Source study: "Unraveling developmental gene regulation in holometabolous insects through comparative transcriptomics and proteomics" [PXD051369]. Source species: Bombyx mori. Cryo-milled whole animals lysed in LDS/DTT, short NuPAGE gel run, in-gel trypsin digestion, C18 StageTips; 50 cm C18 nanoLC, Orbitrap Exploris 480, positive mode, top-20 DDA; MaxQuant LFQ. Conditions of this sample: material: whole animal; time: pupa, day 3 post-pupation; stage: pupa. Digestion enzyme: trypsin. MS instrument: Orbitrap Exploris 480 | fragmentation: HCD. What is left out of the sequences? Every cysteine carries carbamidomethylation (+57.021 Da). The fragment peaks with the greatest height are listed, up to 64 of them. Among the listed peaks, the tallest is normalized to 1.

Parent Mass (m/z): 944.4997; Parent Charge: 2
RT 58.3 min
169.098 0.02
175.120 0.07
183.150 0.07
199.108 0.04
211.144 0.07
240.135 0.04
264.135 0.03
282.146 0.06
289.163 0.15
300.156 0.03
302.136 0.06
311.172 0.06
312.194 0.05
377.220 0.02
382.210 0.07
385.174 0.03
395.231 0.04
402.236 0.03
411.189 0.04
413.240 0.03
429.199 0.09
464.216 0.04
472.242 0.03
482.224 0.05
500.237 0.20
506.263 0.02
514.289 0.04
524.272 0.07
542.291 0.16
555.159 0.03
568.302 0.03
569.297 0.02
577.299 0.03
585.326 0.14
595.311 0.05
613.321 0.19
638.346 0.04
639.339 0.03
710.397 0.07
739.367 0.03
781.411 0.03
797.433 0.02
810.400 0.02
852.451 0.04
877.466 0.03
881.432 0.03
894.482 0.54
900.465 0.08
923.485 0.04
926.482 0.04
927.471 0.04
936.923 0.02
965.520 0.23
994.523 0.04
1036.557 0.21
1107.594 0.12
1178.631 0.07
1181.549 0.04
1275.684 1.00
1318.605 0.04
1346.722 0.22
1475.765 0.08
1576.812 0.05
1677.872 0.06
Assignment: LPTTEAPAAAAPSPAPAAQR (very strong)
Modifications: none | Chemical formula: C82H134N24O27 | Cleavages seen: 13 of 19 | Organism: Bombyx mori | Precursor neutral mass: 1886.985 Da
Assignments:
169.098 0.02 "internal-AP"
175.120 0.07 "y1"
183.150 0.07 "a2"
199.108 0.04 "internal-PT"
211.144 0.07 "b2"
240.135 0.04 "internal-APA"
264.135 0.03 "internal-PSP-H2O"
282.146 0.06 "internal-PSP"
289.163 0.15 "?"
300.156 0.03 "internal-PTT"
302.136 0.06 "internal-TEA"
311.172 0.06 "internal-APAA"
312.194 0.05 "b3"
377.220 0.02 "?"
382.210 0.07 "internal-PAAAA"
385.174 0.03 "?"
395.231 0.04 "b4-H2O"
402.236 0.03 "?"
411.189 0.04 "?"
413.240 0.03 "b4"
429.199 0.09 "internal-PTTE"
464.216 0.04 "?"
472.242 0.03 "?"
482.224 0.05 "?"
500.237 0.20 "internal-PTTEA"
506.263 0.02 "?"
514.289 0.04 "?"
524.272 0.07 "b5-H2O"
542.291 0.16 "?"
555.159 0.03 "?"
568.302 0.03 "?"
569.297 0.02 "?"
577.299 0.03 "?"
585.326 0.14 "a6"
595.311 0.05 "b6-H2O"
613.321 0.19 "b6"
638.346 0.04 "y14²⁺"
639.339 0.03 "?"
710.397 0.07 "y7"
739.367 0.03 "?"
781.411 0.03 "b8"
797.433 0.02 "y8"
810.400 0.02 "?"
852.451 0.04 "b9"
877.466 0.03 "?"
881.432 0.03 "?"
894.482 0.54 "y9"
900.465 0.08 "?"
923.485 0.04 "b10"
926.482 0.04 "?"
927.471 0.04 "?"
936.923 0.02 "?"
965.520 0.23 "y10"
994.523 0.04 "b11"
1036.557 0.21 "y11"
1107.594 0.12 "y12"
1178.631 0.07 "y13"
1181.549 0.04 "?"
1275.684 1.00 "y14"
1318.605 0.04 "?"
1346.722 0.22 "y15"
1475.765 0.08 "y16"
1576.812 0.05 "y17"
1677.872 0.06 "y18"